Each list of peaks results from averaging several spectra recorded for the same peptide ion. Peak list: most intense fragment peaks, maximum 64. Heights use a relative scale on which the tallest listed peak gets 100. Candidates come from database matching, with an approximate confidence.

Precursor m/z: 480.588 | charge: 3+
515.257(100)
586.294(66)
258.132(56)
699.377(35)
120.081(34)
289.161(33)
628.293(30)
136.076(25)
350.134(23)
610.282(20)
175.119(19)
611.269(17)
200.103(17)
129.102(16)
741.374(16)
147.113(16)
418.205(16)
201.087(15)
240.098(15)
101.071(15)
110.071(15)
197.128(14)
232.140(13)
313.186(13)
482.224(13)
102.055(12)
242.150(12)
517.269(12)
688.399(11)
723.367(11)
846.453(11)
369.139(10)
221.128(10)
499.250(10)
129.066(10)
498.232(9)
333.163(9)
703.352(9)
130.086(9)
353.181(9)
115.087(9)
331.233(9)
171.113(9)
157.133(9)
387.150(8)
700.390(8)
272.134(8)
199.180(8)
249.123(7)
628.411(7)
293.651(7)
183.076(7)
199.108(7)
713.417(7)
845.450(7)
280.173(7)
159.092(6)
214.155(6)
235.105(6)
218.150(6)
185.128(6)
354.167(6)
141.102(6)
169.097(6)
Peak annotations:
m/z 175.12: y1
m/z 289.16: y2
m/z 418.21: y3
m/z 515.26: y4
m/z 258.13: y4^2+
m/z 586.29: y5
m/z 293.65: y5^2+
m/z 699.38: y6
m/z 242.15: b2
m/z 499.25: b4
m/z 628.29: b5
m/z 741.37: b6
m/z 272.13: y2-NH3
m/z 498.23: y4-NH3
m/z 353.18: b3-H2O
m/z 354.17: b3-NH3
m/z 482.22: b4-NH3
m/z 610.28: b5-H2O
m/z 611.27: b5-NH3
m/z 723.37: b6-H2O
m/z 101.07: a1
m/z 214.16: a2
m/z 141.10: internal AP-CO
m/z 157.13: internal IA-CO
m/z 169.10: internal AP
m/z 185.13: internal IA
m/z 369.14: internal EQE-H2O
m/z 387.15: internal EQE
m/z 102.06: Imm-E
m/z 700.39: y6 M+1
Top candidate: QIEQELIAPENR
Assignment confidence: 0.99
Modified residues: none
Molecular formula: C61H102N18O22
Monoisotopic mass: 1438.7416 Da
Intensity explained: 59%
Backbone bonds with an ion: 9 of 11
Source protein: D-tagatose-1,6-bisphosphate aldolase subunit GatZ (gatZ, P0C8J8)
Protein positions: 297-308
Stretches of unproven order: Q1-I2, E3-Q4

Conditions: Sample from Escherichia coli. Precursors were fragmented using HCD.